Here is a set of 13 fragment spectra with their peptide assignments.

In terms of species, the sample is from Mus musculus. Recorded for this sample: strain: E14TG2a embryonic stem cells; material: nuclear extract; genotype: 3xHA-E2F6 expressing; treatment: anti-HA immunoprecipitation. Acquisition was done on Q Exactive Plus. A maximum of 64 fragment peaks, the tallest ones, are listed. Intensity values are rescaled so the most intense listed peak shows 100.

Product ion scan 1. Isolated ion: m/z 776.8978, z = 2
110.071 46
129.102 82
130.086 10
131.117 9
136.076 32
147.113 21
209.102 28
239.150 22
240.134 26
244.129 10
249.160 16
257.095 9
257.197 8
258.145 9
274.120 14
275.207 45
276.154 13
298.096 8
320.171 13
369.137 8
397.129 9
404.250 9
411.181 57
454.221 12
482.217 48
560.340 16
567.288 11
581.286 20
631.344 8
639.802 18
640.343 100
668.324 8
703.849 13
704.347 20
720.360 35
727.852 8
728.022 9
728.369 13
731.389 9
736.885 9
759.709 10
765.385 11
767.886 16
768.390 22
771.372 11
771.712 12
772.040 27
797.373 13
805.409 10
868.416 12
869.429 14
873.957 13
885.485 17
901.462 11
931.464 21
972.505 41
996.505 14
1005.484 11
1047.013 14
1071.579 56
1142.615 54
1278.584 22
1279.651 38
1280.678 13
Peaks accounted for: 147.113 -> y1 +K; 275.207 -> y2 +K; 560.340 -> y5 +GLD; 885.485 -> y8 +TSH; 972.505 -> y9 +S; 1071.579 -> y10 +V; 1142.615 -> y11 +A; 1279.651 -> y12 +H; 640.343 -> y12++; 720.360 -> y13++ +C[Carbamidomethyl]; 274.120 -> b2 +IC[Carbamidomethyl]; 411.181 -> b3 +H; 482.217 -> b4 +A; 581.286 -> b5 +V; 668.324 -> b6 +S; 1278.584 -> b12; 639.802 -> b12++; 703.849 -> b13++ +K; 129.102 -> y1-H2O; 130.086 -> y1-NH3; 257.197 -> y2-H2O; 631.344 -> y12-H2O++; 454.221 -> a4; 767.886 -> precursor-H2O++; 768.390 -> precursor-NH3++; 209.102 -> internal HA; 240.134 -> internal AVS-H2O; 244.129 -> internal DK; 258.145 -> internal AVS; 298.096 -> internal C[Carbamidomethyl]H; 369.137 -> internal C[Carbamidomethyl]HA; 110.071 -> immonium H; 704.347 -> b13++ isotope
Assignment: IC[Carbamidomethyl]HAVSTSHGLDKK - firm

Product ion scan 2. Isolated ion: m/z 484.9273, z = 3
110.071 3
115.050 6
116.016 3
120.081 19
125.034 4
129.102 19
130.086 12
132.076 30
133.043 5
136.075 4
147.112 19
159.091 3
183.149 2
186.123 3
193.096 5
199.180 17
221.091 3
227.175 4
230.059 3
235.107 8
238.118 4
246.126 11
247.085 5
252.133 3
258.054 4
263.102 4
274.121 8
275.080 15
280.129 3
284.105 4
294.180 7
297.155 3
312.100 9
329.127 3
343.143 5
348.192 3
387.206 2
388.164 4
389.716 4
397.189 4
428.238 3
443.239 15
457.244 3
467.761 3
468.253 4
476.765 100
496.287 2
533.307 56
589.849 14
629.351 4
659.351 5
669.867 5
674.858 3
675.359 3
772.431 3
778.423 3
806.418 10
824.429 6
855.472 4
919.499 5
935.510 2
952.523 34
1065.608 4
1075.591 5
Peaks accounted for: 147.112 -> y1 +K; 294.180 -> y2 +F; 457.244 -> y3 +Y; 855.472 -> y6 +LRE; 428.238 -> y6++; 952.523 -> y7 +P; 476.765 -> y7++; 1065.608 -> y8 +L; 533.307 -> y8++; 589.849 -> y9++ +L; 669.867 -> y10++ +C[Carbamidomethyl]; 275.080 -> b2 +NC[Carbamidomethyl]; 388.164 -> b3 +L; 129.102 -> y1-H2O; 130.086 -> y1-NH3; 467.761 -> y7-H2O++; 468.253 -> y7-NH3++; 258.054 -> b2-NH3; 247.085 -> a2; 199.180 -> internal LL-CO; 227.175 -> internal LL; 246.126 -> internal C[Carbamidomethyl]L-CO; 274.121 -> internal C[Carbamidomethyl]L; 387.206 -> internal C[Carbamidomethyl]LL; 496.287 -> internal PLRE; 659.351 -> internal PLREY; 806.418 -> internal PLREYF; 120.081 -> immonium F; 133.043 -> immonium C(cam); 136.075 -> immonium Y
Assignment: NC[Carbamidomethyl]LLPLREYFK - firm

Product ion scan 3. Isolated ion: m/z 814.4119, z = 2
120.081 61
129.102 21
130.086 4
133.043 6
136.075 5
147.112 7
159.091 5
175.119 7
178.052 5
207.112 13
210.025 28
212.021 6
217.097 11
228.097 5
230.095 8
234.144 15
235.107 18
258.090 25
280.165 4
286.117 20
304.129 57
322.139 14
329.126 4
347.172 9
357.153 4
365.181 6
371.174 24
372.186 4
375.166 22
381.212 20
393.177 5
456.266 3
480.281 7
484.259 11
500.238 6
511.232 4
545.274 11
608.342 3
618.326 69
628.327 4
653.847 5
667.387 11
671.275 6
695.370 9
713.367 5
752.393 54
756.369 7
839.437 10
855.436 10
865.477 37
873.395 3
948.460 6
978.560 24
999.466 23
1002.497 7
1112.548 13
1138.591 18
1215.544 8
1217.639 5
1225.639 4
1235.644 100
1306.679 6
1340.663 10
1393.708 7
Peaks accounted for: 147.112 -> y1 +K; 234.144 -> y2 +S; 381.212 -> y3 +F; 480.281 -> y4 +V; 608.342 -> y5 +Q; 695.370 -> y6 +S; 752.393 -> y7 +G; 865.477 -> y8 +L; 978.560 -> y9 +L; 1138.591 -> y10 +C[Carbamidomethyl]; 1235.644 -> y11 +P; 618.326 -> y11++; 1306.679 -> y12 +A; 653.847 -> y12++; 1393.708 -> y13 +S; 235.107 -> b2 +FS; 322.139 -> b3 +S; 393.177 -> b4 +A; 129.102 -> y1-H2O; 130.086 -> y1-NH3; 1217.639 -> y11-H2O; 217.097 -> b2-H2O; 304.129 -> b3-H2O; 375.166 -> b4-H2O; 207.112 -> a2; 365.181 -> a4; 230.095 -> internal PC[Carbamidomethyl]-CO; 258.090 -> internal PC[Carbamidomethyl]; 329.126 -> internal APC[Carbamidomethyl]; 371.174 -> internal PC[Carbamidomethyl]L; 372.186 -> internal GSQV; 484.259 -> internal PC[Carbamidomethyl]LL; 120.081 -> immonium F; 133.043 -> immonium C(cam)
Assignment: FSSAPC[Carbamidomethyl]LLGSQVFSK - firm

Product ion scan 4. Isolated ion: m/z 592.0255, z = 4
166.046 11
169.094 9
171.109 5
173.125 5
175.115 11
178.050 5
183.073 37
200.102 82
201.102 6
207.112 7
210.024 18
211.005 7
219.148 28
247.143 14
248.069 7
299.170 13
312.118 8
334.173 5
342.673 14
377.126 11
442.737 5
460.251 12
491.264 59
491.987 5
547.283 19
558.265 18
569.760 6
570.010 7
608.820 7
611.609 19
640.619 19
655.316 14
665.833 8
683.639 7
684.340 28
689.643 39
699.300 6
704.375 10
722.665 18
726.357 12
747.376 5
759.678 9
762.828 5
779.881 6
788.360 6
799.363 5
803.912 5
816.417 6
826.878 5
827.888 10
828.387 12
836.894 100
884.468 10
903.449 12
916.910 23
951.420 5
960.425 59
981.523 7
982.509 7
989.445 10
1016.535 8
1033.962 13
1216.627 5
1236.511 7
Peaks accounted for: 460.251 -> y4; 547.283 -> y5 +S; 684.340 -> y6 +H; 342.673 -> y6++; 799.363 -> y7 +D; 788.360 -> y13++; 836.894 -> y14++ +P; 558.265 -> y14+++; 916.910 -> y15++ +C[Carbamidomethyl]; 611.609 -> y15+++; 960.425 -> y16++ +S; 640.619 -> y16+++; 1033.962 -> y17++ +F; 689.643 -> y17+++; 722.665 -> y18+++ +V; 200.102 -> b2 +AQ; 299.170 -> b3 +V; 827.888 -> y14-H2O++; 828.387 -> y14-NH3++; 951.420 -> y16-H2O++; 169.094 -> internal PA; 219.148 -> internal VF-CO; 247.143 -> internal VF; 248.069 -> internal SC[Carbamidomethyl]; 334.173 -> internal VFS; 201.102 -> b2 isotope
Assignment: AQVFSC[Carbamidomethyl]PAC[Carbamidomethyl]RFELDHSSPTR - firm

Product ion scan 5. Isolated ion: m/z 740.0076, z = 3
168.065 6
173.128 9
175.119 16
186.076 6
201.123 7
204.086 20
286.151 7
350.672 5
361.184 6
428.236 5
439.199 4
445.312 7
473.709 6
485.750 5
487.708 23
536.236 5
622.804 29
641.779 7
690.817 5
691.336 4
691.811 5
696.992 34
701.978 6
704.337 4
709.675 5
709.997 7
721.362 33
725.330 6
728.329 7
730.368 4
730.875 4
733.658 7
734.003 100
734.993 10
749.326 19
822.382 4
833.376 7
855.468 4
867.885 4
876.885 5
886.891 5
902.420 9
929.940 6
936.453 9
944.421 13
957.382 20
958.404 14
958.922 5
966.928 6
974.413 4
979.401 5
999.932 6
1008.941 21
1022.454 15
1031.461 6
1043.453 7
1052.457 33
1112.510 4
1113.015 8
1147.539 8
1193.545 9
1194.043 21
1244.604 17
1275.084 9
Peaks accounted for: 175.119 -> y1 +R; 721.362 -> y6; 361.184 -> y6++; 936.453 -> y8 +SQ; 1147.539 -> y10 +PN; 1244.604 -> y11 +P; 622.804 -> y11++; 902.420 -> y15++; 966.928 -> y16++ +E; 696.992 -> y17+++ +R; 286.151 -> b2 +ER; 350.672 -> b5++ +ERE; 974.413 -> b7 +C[Carbamidomethyl]N; 487.708 -> b7++; 536.236 -> b8++ +P; 641.779 -> b10++ +PN; 749.326 -> b12++ +SQ; 833.376 -> b14++ +PA; 876.885 -> b15++ +S; 1022.454 -> b17++ +YQ; 704.337 -> y6-NH3; 957.382 -> b7-NH3; 867.885 -> b15-H2O++; 734.003 -> precursor-H2O+++
Assignment: EREREC[Carbamidomethyl]NPPNSQPASYQR - firm

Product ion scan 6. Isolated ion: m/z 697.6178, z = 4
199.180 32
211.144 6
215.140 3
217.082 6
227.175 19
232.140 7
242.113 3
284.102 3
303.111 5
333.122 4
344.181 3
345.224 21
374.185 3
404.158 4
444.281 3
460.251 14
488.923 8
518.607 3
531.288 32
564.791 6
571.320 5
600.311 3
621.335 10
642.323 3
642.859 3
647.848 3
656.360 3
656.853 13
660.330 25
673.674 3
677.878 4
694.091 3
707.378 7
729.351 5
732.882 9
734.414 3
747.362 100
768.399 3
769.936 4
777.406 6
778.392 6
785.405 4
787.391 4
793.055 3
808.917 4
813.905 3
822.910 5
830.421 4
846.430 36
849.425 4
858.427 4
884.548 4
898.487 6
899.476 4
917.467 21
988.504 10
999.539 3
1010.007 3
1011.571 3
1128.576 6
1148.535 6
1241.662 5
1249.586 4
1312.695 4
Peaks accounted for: 232.140 -> y2 +GR; 345.224 -> y3 +I; 460.251 -> y4 +D; 531.288 -> y5 +A; 660.330 -> y6 +E; 747.362 -> y7 +S; 374.185 -> y7++; 846.430 -> y8 +V; 917.467 -> y9 +A; 988.504 -> y10 +A; 1148.535 -> y11 +C[Carbamidomethyl]; 1249.586 -> y12 +T; 227.175 -> b2 +IL; 1011.571 -> b9; 677.878 -> b12++ +ITE; 734.414 -> b13++ +L; 769.936 -> b14++ +A; 642.323 -> y6-H2O; 729.351 -> y7-H2O; 199.180 -> a2; 211.144 -> internal LP; 215.140 -> internal IT; 217.082 -> internal SE; 303.111 -> internal C[Carbamidomethyl]AA; 333.122 -> internal ATC[Carbamidomethyl]; 344.181 -> internal EIT; 404.158 -> internal ATC[Carbamidomethyl]A; 656.360 -> internal PISETK
Assignment: ILPISETKEITELATC[Carbamidomethyl]AAVSEADIGR - firm

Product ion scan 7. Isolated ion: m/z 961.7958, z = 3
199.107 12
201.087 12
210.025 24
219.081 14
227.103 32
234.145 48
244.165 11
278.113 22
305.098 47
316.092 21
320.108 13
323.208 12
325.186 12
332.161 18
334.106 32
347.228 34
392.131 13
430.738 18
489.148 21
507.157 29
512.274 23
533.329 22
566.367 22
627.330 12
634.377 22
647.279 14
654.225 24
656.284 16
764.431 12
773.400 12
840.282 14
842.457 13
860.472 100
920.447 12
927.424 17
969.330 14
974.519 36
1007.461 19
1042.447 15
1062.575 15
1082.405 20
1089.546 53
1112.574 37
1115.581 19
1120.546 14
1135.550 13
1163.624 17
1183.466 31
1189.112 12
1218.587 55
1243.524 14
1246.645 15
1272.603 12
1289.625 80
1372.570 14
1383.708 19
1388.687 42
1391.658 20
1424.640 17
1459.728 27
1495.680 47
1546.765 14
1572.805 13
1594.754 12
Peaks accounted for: 234.145 -> y2 +SK; 347.228 -> y3 +L; 533.329 -> y5 +SV; 634.377 -> y6 +T; 860.472 -> y8 +PE; 430.738 -> y8++; 974.519 -> y9 +N; 1089.546 -> y10 +D; 1218.587 -> y11 +E; 1289.625 -> y12 +A; 1388.687 -> y13 +V; 1459.728 -> y14 +A; 1572.805 -> y15 +L; 1115.581 -> y21++; 1189.112 -> y22++ +F; 305.098 -> b2 +[Acetyl]-MM; 392.131 -> b3 +S; 507.157 -> b4 +D; 654.225 -> b5 +F; 840.282 -> b7 +GE; 969.330 -> b8 +E; 1082.405 -> b9 +L; 1183.466 -> b10 +T; 656.284 -> b11++ +K; 1424.640 -> b12 +L; 1495.680 -> b13 +A; 1594.754 -> b14 +V; 842.457 -> y8-H2O; 1272.603 -> y12-NH3; 489.148 -> b4-H2O; 647.279 -> b11-H2O++; 199.107 -> internal PE-CO; 201.087 -> internal AE; 219.081 -> internal MS; 227.103 -> internal PE; 316.092 -> internal MSD-H2O; 334.106 -> internal MSD; 627.330 -> internal PETSVL
Assignment: [Acetyl]-MMSDFGEELTKLAVAEDNPETSVLSK - firm

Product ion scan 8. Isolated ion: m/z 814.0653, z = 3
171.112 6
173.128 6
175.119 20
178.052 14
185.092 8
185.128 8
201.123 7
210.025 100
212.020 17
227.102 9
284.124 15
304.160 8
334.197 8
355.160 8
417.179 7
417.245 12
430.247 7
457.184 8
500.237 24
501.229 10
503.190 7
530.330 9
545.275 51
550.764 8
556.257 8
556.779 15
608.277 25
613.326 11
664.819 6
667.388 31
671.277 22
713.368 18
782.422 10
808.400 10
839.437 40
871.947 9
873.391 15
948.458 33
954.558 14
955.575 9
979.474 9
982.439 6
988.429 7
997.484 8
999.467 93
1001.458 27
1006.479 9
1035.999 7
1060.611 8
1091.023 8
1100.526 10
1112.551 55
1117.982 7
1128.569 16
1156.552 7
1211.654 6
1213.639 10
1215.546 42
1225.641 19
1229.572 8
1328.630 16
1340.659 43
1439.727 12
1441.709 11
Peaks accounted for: 175.119 -> y1 +R; 304.160 -> y2 +E; 417.245 -> y3 +L; 530.330 -> y4 +L; 667.388 -> y5 +H; 334.197 -> y5++; 782.422 -> y6 +D; 839.437 -> y7 +G; 999.467 -> y8 +C[Carbamidomethyl]; 500.237 -> y8++; 1112.551 -> y9 +I; 556.779 -> y9++; 1225.641 -> y10 +I; 613.326 -> y10++; 1340.659 -> y11 +D; 1439.727 -> y12 +V; 948.458 -> y16++; 1091.023 -> y19++ +GLD; 1156.552 -> y20++ +M; 430.247 -> b4; 545.275 -> b5 +D; 713.368 -> b7 +PA; 873.391 -> b8 +C[Carbamidomethyl]; 1001.458 -> b9 +Q; 501.229 -> b9++; 1100.526 -> b10 +V; 550.764 -> b10++; 1215.546 -> b11 +D; 608.277 -> b11++; 1328.630 -> b12 +I; 664.819 -> b12++; 1441.709 -> b13 +I; 982.439 -> y8-NH3; 171.112 -> internal GL; 284.124 -> internal DPA; 417.179 -> internal MGLD; 457.184 -> internal PAC[Carbamidomethyl]Q; 503.190 -> internal C[Carbamidomethyl]QVD; 556.257 -> internal PAC[Carbamidomethyl]QV; 671.277 -> internal PAC[Carbamidomethyl]QVD
Assignment: KMGLDPAC[Carbamidomethyl]QVDIIC[Carbamidomethyl]GDHLLER - firm

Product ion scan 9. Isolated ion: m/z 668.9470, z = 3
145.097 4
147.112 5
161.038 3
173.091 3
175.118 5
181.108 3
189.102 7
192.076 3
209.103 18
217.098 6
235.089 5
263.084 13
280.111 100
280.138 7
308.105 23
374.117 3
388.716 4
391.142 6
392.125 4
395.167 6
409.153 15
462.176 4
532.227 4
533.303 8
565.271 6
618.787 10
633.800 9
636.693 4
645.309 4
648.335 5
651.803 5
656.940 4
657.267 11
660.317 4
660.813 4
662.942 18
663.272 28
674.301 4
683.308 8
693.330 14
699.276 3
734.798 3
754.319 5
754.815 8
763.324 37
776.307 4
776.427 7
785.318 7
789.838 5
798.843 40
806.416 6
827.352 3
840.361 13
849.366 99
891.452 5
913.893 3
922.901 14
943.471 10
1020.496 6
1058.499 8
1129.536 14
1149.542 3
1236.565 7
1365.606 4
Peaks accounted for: 147.112 -> y1 +K; 533.303 -> y4 +RTE; 648.335 -> y5 +D; 776.427 -> y6 +K; 388.716 -> y6++; 891.452 -> y7 +D; 1020.496 -> y8 +E; 1149.542 -> y9 +E; 1236.565 -> y10 +S; 618.787 -> y10++; 1365.606 -> y11 +E; 683.308 -> y11++; 763.324 -> y12++ +C[Carbamidomethyl]; 798.843 -> y13++ +A; 849.366 -> y14++ +T; 922.901 -> y15++ +F; 308.105 -> b2 +C[Carbamidomethyl]F; 409.153 -> b3 +T; 674.301 -> y11-H2O++; 754.319 -> y12-H2O++; 754.815 -> y12-NH3++; 789.838 -> y13-H2O++; 840.361 -> y14-H2O++; 913.893 -> y15-H2O++; 391.142 -> b3-H2O; 462.176 -> b4-H2O; 280.111 -> a2; 662.942 -> precursor-H2O+++; 663.272 -> precursor-NH3+++; 145.097 -> internal TA-CO; 173.091 -> internal TA; 374.117 -> internal EED
Assignment: C[Carbamidomethyl]FTAC[Carbamidomethyl]ESEEDKDRTEK - firm

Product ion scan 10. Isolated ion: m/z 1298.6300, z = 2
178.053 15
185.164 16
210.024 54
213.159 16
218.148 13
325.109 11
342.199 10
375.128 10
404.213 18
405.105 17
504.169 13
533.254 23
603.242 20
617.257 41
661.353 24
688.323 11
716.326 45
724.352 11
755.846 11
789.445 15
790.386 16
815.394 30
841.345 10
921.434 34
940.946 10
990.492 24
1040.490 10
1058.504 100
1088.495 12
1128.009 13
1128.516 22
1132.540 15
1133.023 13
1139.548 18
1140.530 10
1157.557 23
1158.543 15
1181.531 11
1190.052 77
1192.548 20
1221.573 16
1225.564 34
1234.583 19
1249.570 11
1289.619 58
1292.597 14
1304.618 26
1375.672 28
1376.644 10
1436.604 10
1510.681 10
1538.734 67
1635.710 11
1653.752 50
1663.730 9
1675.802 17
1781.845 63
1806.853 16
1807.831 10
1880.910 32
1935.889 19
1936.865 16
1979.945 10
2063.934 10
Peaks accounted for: 218.148 -> y2 +AK; 404.213 -> y4 +AD; 533.254 -> y5 +E; 661.353 -> y6 +K; 790.386 -> y7 +E; 921.434 -> y8 +M; 1157.557 -> y10 +VH; 1304.618 -> y11 +F; 1375.672 -> y12 +A; 688.323 -> y12++; 1653.752 -> y14 +DY; 1781.845 -> y15 +K; 1880.910 -> y16 +V; 940.946 -> y16++; 1979.945 -> y17 +V; 990.492 -> y17++; 1128.009 -> y19++ +C[Carbamidomethyl]D; 1192.548 -> y20++ +E; 213.159 -> b2 +VI; 342.199 -> b3 +E; 617.257 -> b5 +C[Carbamidomethyl]D; 716.326 -> b6 +V; 815.394 -> b7 +V; 1058.504 -> b9 +KD; 1221.573 -> b10 +Y; 1292.597 -> b11 +A; 1538.734 -> b13 +FV; 1675.802 -> b14 +H; 1806.853 -> b15 +M; 1935.889 -> b16 +E; 2063.934 -> b17 +K; 1132.540 -> b19++ +EA; 1190.052 -> b20++ +D; 1225.564 -> b21++ +A; 1139.548 -> y10-H2O; 1140.530 -> y10-NH3; 1635.710 -> y14-H2O; 1040.490 -> b9-H2O; 1088.495 -> b18-NH3++; 1181.531 -> b20-NH3++; 185.164 -> a2; 1289.619 -> precursor-H2O++; 375.128 -> internal C[Carbamidomethyl]DV; 405.105 -> internal EC[Carbamidomethyl]D; 504.169 -> internal EC[Carbamidomethyl]DV; 1128.516 -> y19++ isotope; 1158.543 -> y10 isotope; 1807.831 -> b15 isotope; 1936.865 -> b16 isotope
Assignment: VIEC[Carbamidomethyl]DVVKDYAFVHMEKEADAK - firm

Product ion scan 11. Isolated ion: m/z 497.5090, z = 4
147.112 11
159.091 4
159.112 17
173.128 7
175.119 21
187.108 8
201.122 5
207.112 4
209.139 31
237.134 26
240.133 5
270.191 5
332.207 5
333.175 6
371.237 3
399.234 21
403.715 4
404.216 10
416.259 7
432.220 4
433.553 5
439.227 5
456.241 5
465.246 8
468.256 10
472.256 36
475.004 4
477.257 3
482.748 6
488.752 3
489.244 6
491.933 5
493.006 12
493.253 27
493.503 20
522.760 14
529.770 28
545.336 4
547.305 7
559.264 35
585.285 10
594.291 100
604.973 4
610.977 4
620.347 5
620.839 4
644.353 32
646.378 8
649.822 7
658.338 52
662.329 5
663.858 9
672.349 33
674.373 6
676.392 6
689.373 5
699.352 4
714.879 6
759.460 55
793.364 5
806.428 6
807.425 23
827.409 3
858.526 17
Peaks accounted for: 175.119 -> y1 +R; 432.220 -> y3 +QE; 472.256 -> y7++; 529.770 -> y8++ +D; 594.291 -> y9++ +E; 658.338 -> y10++ +K; 439.227 -> y10+++; 714.879 -> y11++ +L; 610.977 -> y14+++ +LEC[Carbamidomethyl]; 270.191 -> b2 +RL; 399.234 -> b3 +E; 559.264 -> b4 +C[Carbamidomethyl]; 672.349 -> b5 +L; 465.246 -> b7++ +KE; 522.760 -> b8++ +D; 604.973 -> b14+++; 699.352 -> y5-NH3; 827.409 -> y6-NH3; 585.285 -> y9-H2O++; 649.822 -> y10-NH3++; 456.241 -> b7-H2O++; 371.237 -> a3; 644.353 -> a5; 493.006 -> precursor-H2O++++; 493.253 -> precursor-NH3++++; 493.503 -> precursor-NH3++++ isotope
Assignment: RLEC[Carbamidomethyl]LKEDVQRQQER - firm

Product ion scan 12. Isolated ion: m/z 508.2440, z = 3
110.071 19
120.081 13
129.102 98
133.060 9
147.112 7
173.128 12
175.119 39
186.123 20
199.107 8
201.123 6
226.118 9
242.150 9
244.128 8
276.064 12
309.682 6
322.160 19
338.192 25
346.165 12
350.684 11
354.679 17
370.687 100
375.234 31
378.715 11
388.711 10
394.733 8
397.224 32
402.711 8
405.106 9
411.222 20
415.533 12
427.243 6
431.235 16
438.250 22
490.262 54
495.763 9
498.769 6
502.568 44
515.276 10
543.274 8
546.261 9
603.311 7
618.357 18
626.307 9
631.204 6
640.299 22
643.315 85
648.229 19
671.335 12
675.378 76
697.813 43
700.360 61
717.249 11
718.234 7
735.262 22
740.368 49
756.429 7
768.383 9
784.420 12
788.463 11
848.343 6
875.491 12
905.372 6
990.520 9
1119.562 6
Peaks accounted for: 175.119 -> y1 +R; 375.234 -> y3 +SL; 490.262 -> y4 +D; 618.357 -> y5 +K; 309.682 -> y5++; 675.378 -> y6 +G; 338.192 -> y6++; 788.463 -> y7 +L; 394.733 -> y7++; 875.491 -> y8 +S; 438.250 -> y8++; 990.520 -> y9 +D; 495.763 -> y9++; 1119.562 -> y10 +E; 640.299 -> y11++ +C[Carbamidomethyl]; 697.813 -> y12++ +D; 244.128 -> b2 +KD; 648.229 -> b5 +C[Carbamidomethyl]ED; 735.262 -> b6 +S; 848.343 -> b7 +L; 905.372 -> b8 +G; 226.118 -> b2-H2O; 631.204 -> b5-NH3; 717.249 -> b6-H2O; 718.234 -> b6-NH3; 502.568 -> precursor-NH3+++; 173.128 -> internal SL-CO; 186.123 -> internal GK; 201.123 -> internal SL; 276.064 -> internal DC[Carbamidomethyl]; 405.106 -> internal DC[Carbamidomethyl]E
Assignment: KDC[Carbamidomethyl]EDSLGKDSLR - firm

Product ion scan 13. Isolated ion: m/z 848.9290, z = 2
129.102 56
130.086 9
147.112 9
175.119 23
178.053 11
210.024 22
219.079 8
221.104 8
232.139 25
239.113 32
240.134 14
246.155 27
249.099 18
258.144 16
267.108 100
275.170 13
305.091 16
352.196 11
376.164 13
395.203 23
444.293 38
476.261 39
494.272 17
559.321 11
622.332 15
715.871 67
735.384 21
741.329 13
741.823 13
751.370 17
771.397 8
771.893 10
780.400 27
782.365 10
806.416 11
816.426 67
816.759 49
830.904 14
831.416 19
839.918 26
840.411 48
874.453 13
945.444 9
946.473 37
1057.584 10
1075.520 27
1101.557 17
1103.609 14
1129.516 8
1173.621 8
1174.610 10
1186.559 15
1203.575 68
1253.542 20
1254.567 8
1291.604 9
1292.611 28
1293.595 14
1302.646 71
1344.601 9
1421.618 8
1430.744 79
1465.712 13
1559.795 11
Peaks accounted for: 175.119 -> y1 +R; 232.139 -> y2 +G; 444.293 -> y4 +LV; 559.321 -> y5 +D; 946.473 -> y8 +NC[Carbamidomethyl]I; 1075.520 -> y9 +E; 1203.575 -> y10 +Q; 1302.646 -> y11 +V; 1430.744 -> y12 +K; 715.871 -> y12++; 1559.795 -> y13 +E; 780.400 -> y13++; 267.108 -> b2 +HE; 395.203 -> b3 +K; 494.272 -> b4 +V; 622.332 -> b5 +Q; 751.370 -> b6 +E; 1253.542 -> b10; 1465.712 -> b12 +LV; 1186.559 -> y10-NH3; 771.397 -> y13-H2O++; 771.893 -> y13-NH3++; 249.099 -> b2-H2O; 476.261 -> b4-H2O; 239.113 -> a2; 839.918 -> precursor-H2O++; 840.411 -> precursor-NH3++; 240.134 -> internal EK-H2O; 258.144 -> internal EK
Assignment: HEKVQENC[Carbamidomethyl]IDLVGR - firm